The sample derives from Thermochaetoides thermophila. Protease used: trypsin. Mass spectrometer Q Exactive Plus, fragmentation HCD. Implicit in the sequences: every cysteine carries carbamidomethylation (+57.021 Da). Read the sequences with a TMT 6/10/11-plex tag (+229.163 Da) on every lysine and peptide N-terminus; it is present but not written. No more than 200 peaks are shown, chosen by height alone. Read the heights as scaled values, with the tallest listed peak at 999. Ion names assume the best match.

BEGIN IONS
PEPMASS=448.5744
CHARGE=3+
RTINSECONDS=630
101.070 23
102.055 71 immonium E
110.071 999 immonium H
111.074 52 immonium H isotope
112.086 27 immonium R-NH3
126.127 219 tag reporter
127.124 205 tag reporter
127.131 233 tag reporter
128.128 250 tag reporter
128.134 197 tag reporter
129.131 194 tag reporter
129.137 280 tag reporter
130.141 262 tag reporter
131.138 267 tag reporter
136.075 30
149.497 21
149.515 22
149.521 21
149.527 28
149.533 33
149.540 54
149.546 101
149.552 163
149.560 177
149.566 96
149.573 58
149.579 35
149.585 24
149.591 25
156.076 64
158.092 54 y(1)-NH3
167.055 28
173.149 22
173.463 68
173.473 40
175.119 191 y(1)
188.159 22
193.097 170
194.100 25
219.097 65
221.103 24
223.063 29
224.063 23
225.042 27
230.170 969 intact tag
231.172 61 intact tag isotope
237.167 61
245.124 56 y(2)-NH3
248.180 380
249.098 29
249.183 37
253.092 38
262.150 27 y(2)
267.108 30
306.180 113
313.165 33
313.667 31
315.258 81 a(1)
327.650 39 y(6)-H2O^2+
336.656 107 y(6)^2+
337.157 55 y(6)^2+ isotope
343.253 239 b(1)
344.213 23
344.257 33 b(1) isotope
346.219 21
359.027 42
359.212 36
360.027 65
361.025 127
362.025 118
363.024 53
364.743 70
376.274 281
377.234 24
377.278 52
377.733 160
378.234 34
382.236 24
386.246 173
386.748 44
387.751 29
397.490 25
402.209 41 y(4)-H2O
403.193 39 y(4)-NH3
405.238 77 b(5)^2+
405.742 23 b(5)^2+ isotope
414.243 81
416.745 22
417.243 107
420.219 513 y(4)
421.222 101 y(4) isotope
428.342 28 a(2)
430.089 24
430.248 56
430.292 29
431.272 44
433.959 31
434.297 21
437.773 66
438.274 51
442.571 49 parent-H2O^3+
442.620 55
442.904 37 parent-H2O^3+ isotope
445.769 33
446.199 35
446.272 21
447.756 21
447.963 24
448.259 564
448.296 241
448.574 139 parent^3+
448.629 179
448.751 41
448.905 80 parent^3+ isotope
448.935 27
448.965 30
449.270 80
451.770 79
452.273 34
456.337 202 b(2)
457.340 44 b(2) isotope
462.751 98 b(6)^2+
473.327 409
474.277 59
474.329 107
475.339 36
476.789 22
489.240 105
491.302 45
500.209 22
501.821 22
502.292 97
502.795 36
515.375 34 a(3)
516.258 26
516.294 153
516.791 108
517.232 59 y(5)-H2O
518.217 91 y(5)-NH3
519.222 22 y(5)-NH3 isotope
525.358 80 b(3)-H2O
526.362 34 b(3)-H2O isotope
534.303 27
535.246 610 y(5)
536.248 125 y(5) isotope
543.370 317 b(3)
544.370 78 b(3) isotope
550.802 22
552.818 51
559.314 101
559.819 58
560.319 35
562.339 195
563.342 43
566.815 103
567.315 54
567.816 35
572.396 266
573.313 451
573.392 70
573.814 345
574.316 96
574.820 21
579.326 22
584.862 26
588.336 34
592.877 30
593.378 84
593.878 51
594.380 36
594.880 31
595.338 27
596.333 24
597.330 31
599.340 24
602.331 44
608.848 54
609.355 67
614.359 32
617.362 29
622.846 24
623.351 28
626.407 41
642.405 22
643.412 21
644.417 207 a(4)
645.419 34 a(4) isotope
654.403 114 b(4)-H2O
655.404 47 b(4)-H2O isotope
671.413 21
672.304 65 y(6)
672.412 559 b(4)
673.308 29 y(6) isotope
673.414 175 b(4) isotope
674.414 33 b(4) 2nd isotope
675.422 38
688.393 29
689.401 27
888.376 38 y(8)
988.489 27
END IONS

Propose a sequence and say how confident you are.
IISEHN(deam)GTSR
Assignment confidence: very strong
Next best: none

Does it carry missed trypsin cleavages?
No, none.

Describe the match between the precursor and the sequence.
Calculated m/z: 448.5754; error: -2.2 ppm.

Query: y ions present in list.
y1, y2, y4, y5, y6 and y8.